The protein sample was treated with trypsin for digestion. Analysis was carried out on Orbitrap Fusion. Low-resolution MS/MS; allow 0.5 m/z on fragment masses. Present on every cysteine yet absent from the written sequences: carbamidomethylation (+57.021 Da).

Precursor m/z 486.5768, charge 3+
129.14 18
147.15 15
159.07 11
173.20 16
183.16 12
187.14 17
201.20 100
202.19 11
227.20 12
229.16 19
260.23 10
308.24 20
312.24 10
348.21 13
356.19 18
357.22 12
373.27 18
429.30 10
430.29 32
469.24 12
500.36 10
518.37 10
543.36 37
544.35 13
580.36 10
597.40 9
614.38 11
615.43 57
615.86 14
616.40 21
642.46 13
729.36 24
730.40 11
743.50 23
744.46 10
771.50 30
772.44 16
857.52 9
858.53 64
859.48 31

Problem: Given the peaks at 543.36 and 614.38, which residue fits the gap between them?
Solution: The peaks are 71.02 apart, matching alanine (A) with residue mass 71.04.

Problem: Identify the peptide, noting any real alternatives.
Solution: KDLADADNPEELK [confident, 99%]

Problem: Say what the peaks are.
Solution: 129.14 y1-H2O, 147.15 y1, 260.23 y2, 356.19 b7-H2O(2+) or y6-H2O(2+), 518.37 y4, 543.36 b5, 544.35 b5 M+1, 597.40 y5-H2O, 614.38 b6, 615.43 y5, 729.36 y6 or b7

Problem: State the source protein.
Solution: Carboxyl transferase (Nmar_0272, A9A340), residues 443 to 455.

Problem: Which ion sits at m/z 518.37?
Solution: What appears at m/z 518.37 is y4, namely the last 4 residues (EELK), charge 1+.

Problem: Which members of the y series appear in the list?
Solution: y1, y2, y4 and y5.

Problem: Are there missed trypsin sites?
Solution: 1, namely after K1.